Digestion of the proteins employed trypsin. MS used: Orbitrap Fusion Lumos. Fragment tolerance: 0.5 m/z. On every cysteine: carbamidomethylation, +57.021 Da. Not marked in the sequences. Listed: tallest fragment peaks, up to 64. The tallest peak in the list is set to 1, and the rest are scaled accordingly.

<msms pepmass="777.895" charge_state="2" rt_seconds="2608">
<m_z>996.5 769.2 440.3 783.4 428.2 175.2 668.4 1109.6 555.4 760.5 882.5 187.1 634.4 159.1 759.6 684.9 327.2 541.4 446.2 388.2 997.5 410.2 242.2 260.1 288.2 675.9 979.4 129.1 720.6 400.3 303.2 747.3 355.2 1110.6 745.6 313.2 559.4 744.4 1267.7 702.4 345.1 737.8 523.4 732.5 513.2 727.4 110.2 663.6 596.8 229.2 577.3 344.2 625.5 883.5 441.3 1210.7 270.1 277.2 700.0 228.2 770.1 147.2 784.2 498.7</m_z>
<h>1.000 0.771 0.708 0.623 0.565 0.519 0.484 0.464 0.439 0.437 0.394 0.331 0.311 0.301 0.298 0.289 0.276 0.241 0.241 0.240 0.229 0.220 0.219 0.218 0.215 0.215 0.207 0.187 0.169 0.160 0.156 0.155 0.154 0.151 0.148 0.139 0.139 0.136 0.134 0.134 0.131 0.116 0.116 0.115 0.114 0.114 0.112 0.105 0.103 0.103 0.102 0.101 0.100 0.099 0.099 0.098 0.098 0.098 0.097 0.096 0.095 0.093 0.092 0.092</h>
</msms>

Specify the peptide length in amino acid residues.
The peptide has 14 residues.

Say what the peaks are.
[(175.2, "y1"), (303.2, "y2"), (440.3, "y3"), (555.4, "y4"), (668.4, "y5"), (783.4, "y6"), (882.5, "y7"), (996.5, "y8"), (498.7, "y8 2+"), (1109.6, "y9"), (1210.7, "y10"), (1267.7, "y11"), (634.4, "y11 2+"), (684.9, "y12 2+"), (720.6, "y13 2+"), (187.1, "b2"), (288.2, "b3"), (345.1, "b4"), (446.2, "b5"), (559.4, "b6"), (270.1, "b3-H2O"), (327.2, "b4-H2O"), (428.2, "b5-H2O"), (541.4, "b6-H2O"), (159.1, "a2"), (260.1, "a3"), (744.4, "a8"), (769.2, "precursor-H2O 2+"), (110.2, "Imm-H"), (441.3, "y3 isotope"), (883.5, "y7 isotope"), (997.5, "y8 isotope"), (1110.6, "y9 isotope")]

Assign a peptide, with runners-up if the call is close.
DATGTINVDIDHKR
Probability: 99%
Also possible: none in contention

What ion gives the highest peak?
The ion y8 gives the peak at m/z 996.5; it corresponds to the last 8 residues (NVDIDHKR), charge 1+.

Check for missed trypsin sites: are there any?
Uncut after K13; total 1.